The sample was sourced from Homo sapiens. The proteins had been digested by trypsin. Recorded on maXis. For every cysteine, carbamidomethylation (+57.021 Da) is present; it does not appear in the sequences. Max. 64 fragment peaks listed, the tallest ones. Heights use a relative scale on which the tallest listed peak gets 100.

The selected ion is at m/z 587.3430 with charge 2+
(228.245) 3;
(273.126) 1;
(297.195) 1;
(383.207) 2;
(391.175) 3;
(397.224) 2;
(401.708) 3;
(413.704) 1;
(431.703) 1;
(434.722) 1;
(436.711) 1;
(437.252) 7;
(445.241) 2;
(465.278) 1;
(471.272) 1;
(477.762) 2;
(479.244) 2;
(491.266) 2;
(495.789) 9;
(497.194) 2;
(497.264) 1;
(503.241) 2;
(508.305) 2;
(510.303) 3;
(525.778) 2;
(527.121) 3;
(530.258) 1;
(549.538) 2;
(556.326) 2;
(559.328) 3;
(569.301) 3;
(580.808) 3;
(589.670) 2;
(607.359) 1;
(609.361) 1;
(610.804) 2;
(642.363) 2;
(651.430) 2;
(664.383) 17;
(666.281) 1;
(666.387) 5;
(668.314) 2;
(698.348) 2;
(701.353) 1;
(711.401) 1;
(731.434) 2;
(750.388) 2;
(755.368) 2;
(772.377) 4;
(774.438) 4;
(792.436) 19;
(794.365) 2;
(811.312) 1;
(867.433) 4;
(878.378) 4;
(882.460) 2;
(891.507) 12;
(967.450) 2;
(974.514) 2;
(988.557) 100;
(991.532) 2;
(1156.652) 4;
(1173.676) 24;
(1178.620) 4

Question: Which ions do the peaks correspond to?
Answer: 437.252 = y3, 607.359 = y5, 664.383 = y6, 792.436 = y7, 891.507 = y8, 988.557 = y9, 510.303 = b5, 666.387 = b7, 491.266 = y4-NH3, 1173.676 = parent

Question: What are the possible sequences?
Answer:
1. GKPVQGVAYVR (firm, 99%)

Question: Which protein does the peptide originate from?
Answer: Complement C4-A (C4A, P0C0L4), residues 273 to 283 (not unique: other genes encoding it, 1).

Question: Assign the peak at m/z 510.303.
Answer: m/z 510.303 = b5; the first 5 residues (GKPVQ), charge 1+.

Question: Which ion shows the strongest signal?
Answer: m/z 988.557, ion y9, the last 9 residues (PVQGVAYVR), charge 1+.